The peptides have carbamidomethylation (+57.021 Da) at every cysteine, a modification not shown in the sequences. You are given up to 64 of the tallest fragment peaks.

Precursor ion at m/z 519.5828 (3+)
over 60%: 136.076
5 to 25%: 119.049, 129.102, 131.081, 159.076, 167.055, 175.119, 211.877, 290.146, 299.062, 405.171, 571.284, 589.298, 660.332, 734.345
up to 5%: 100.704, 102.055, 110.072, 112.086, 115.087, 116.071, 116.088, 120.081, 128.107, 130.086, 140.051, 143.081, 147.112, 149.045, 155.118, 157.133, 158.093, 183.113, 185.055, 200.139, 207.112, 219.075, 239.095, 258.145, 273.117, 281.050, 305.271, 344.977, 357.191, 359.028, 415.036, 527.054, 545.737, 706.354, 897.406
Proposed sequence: RAEVDYYAALDDR (confidence 0.99)
Mods: none; Chemical formula: C67H101N19O24; Calculated monoisotopic mass: 1555.7267 Da; Precursor error: -0.1 ppm; Share of listed intensity explained: 64%; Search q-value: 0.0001; Residues whose order the peaks leave open: R1-E3, V4-D5, A9-L10
Annotated peaks:
102.055  immonium E
112.086  immonium R-NH3
115.087  AA-CO internal
136.076  immonium Y
143.081  AA internal
158.093  y1-NH3
175.119  y1
273.117  y2-NH3
290.146  y2
357.191  b3
405.171  y3
571.284  b5
589.298  y5
660.332  y6
706.354  a6
734.345  b6
897.406  b7

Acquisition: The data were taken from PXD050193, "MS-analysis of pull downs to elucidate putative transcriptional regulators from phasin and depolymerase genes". The material is from Cupriavidus necator H16. Experimental condition: strain: Re2058/pCB113 (derived from H16); material: promoter pull-down eluate from crude protein extract; medium: mineral salts medium with canola oil and urea; treatment: promoter DNA pull-down. Cleaved with trypsin. Which instrument? Q Exactive HF. Fragments with a clear isotope pattern were recalculated as singly charged ions.